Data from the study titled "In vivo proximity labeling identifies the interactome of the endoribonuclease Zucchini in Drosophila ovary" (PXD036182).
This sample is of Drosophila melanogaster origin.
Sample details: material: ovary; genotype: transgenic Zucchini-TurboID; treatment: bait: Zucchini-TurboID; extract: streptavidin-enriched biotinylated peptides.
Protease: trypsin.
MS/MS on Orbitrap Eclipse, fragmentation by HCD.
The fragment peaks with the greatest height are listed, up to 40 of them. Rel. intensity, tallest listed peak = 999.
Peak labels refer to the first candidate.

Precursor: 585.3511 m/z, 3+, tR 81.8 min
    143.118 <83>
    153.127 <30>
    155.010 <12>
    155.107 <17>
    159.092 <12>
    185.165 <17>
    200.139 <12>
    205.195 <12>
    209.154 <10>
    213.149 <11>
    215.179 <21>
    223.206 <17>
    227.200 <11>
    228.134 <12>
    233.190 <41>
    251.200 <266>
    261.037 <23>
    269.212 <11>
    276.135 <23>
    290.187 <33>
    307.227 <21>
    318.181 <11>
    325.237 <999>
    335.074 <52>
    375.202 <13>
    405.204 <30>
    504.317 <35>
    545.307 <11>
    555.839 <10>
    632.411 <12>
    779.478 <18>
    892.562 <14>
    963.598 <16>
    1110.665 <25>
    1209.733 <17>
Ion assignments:
504.317  y4
632.411  y5 +K
779.478  y6 +F
892.562  y7 +L
963.598  y8 +A
1110.665  y9 +F
555.839  y9++
1209.733  y10 +V
318.181  b2 +(cam)-IF
545.307  b4 +QV
143.118  a1
290.187  a2
Assignment: (cam)-IFQVVFALFKPFLK [less likely]
Measured neutral mass: 1753.031 Da